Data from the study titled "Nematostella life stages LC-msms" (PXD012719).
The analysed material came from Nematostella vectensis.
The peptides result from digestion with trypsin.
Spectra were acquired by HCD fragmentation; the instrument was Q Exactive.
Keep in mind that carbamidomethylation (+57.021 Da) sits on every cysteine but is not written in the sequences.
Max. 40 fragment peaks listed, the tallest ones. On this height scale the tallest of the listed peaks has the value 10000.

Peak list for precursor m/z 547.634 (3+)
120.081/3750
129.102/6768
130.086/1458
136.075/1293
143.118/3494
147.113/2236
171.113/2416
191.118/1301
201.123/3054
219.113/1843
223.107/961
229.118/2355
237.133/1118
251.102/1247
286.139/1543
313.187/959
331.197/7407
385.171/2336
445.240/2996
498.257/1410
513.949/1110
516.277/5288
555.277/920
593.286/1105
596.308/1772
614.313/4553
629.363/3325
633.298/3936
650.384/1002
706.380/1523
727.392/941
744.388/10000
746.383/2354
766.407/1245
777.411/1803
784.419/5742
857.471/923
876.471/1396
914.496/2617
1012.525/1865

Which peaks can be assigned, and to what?
y1 +K 147.113, y3 +PS 331.197, y4 +N 445.240, y5 +A 516.277, y6 +L 629.363, y7 +D 744.388, y8 +I 857.471, y9 +G 914.496, y14²⁺ 706.380, b6 614.313, b7 +I 727.392, b8 +G 784.419, b10 +ID 1012.525, y1-H2O 129.102, y1-NH3 130.086, y3-H2O 313.187, b6-H2O 596.308, b8-H2O 766.407, b10-NH3²⁺ 498.257, internal IG-CO 143.118, internal IG 171.113, internal ID-CO 201.123, internal ID 229.118, internal TPS 286.139, internal PSAE 385.171, internal PSAEIG 555.277

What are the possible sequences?
KTPSAEIGIDLANPSK [very strong, 99%]